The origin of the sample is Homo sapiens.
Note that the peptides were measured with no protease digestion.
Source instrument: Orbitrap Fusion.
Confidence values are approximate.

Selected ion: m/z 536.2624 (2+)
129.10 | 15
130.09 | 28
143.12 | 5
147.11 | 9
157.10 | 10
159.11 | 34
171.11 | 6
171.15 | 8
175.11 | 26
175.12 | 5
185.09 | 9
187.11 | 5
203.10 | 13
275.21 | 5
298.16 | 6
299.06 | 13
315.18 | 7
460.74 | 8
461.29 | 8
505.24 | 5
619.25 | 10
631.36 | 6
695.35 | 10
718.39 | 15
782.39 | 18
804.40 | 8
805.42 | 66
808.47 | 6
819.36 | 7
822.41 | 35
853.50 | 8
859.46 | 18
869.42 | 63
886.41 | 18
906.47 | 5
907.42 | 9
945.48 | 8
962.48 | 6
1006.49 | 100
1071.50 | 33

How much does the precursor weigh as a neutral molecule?
Neutral mass = 2 × (m/z − 1.00728) = 1070.510 Da.

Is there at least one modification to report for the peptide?
Yes; oxidation on M6.

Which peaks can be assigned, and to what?
- y7-CH4SO, 805.42
- y7, 869.42
- y1-NH3, 130.09
- a2, 175.11
- y6, 782.39
- y6-CH4SO, 718.39
- y1-H2O, 129.10
- b2, 203.10
- y5, 695.35
- y1, 147.11
- b2-H2O, 185.09
- y3, 461.29
- y5-CH4SO, 631.36
- y2, 275.21
- y8-CH4SO, 906.47

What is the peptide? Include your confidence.
TTSSSM(ox)WKK
Reliability: confident, 99%
Not ruled out: n/a

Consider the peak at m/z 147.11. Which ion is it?
mz=147.11; ion=y1; description=the last residue (K), charge 1+

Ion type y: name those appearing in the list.
y1, y2, y3, y5, y6 and y7.

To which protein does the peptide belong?
GATA zinc finger domain-containing protein 1 (GATAD1, Q8WUU5), residues 14 to 22.

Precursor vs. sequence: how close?
From the calculated m/z, 536.2606, an error of +3.4 ppm follows.